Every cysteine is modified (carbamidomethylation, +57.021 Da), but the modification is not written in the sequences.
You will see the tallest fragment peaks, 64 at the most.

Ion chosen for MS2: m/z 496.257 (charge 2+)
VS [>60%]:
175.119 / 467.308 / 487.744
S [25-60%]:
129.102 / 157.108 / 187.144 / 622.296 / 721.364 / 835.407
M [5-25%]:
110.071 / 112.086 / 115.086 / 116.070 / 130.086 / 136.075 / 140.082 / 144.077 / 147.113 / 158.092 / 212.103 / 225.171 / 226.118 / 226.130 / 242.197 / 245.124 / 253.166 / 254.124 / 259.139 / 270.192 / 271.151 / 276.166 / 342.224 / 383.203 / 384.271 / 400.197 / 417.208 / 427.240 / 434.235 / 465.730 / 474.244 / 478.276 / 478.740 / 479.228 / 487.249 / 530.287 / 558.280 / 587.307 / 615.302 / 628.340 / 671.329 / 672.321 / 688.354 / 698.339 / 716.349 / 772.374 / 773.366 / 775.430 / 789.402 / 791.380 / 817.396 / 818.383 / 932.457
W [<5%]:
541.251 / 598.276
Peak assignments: parent-NH3 2+ 487.744, y1 175.119, y8 835.407, y6 622.296, y7 721.364, y1-H2O 157.108, y1-NH3 158.092, b6 615.302, y2-NH3 259.139, a8 789.402, b7 716.349, b5 558.280, Imm-R-NH3 112.086, b2-NH3 254.124, y8-NH3 818.383, b8 817.396, a7 688.354, b4 427.240, parent-H2O 2+ 487.249, b7-H2O 698.339, a5 530.287, y2 276.166, a3 342.224, y4 434.235, b2 271.151, b8-H2O 2+ 400.197, y4-NH3 417.208, a6 587.307, b5-NH3 541.251, b6-NH3 598.276
What it could be:
* RNVGMGTTR (99%)
Calculated monoisotopic mass: 990.5029 Da | Observed mass: 990.499 Da | Residues the ladder does not order: none

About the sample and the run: Species of origin: Homo sapiens. Sample details: clinical group: histologically normal; time: adult; material: frontal cortex; extract: basic reversed-phase peptide fractionation; method: basic reversed-phase fractionation, LTQ Orbitrap Elite; fraction: 14. The proteins had been digested by trypsin. Fragmentation method: HCD.